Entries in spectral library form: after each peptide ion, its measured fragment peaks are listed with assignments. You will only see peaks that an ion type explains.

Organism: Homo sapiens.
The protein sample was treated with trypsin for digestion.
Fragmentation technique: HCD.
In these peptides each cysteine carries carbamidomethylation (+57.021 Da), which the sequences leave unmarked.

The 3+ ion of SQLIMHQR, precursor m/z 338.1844
104.053; 4.9 <M immonium>
110.072; 23.4 <H immonium>
175.119; 30.6 <y1>
199.072; 5.9 <b2-NH3>
199.181; 41.0 <int. LI-CO>
216.098; 18.2 <b2>
220.622; 21.5 <y3++>
227.176; 13.8 <int. LI>
269.107; 3.4 <int. MH>
286.141; 26.7 <y4++>
303.178; 22.2 <y2>
342.685; 11.3 <y5++>
399.225; 22.4 <y6++>
440.236; 52.8 <y3>
454.742; 26.4 <y7-NH3++>
554.251; 3.9 <y4-NH3>
571.277; 100.0 <y4>
684.363; 21.1 <y5>
Estimated probability: 0.99

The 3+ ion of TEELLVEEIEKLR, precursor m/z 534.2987
102.055; 18.8 <E immonium>
175.119; 18.2 <y1>
185.165; 23.4 <int. LV-CO>
199.180; 24.0 <int. LL-CO>
201.123; 6.9 <int. VE-CO>
203.102; 100.0 <a2>
213.086; 8.9 <b2-H2O>
213.159; 10.7 <int. LV>
215.138; 30.1 <int. EL-CO>
225.122; 4.6 <int. EL-H2O>
227.175; 15.5 <int. LL>
229.117; 9.7 <int. VE>
231.097; 62.2 <b2>
243.133; 38.1 <int. EL>
259.092; 11.9 <int. EE>
288.202; 7.1 <y2>
338.207; 9.9 <int. ELL-H2O>
342.128; 2.7 <b3-H2O>
354.164; 6.1 <int. EEL-H2O>
356.218; 13.9 <int. ELL>
358.162; 4.3 <int. VEE>
360.139; 16.8 <b3>
372.175; 7.0 <int. EEL>
416.297; 13.9 <y3>
449.751; 10.9 <y7-H2O++>
458.756; 13.3 <y7++>
508.291; 35.8 <y8++>
545.339; 20.7 <y4>
564.833; 22.7 <y9++>
621.377; 8.0 <y10++>
658.424; 19.2 <y5>
676.889; 5.6 <y11-H2O++>
685.898; 11.6 <y11++>
787.465; 33.0 <y6>
898.489; 5.9 <y7-H2O>
916.507; 72.5 <y7>
1015.576; 45.9 <y8>
1128.666; 13.1 <y9>
Estimated probability: 0.99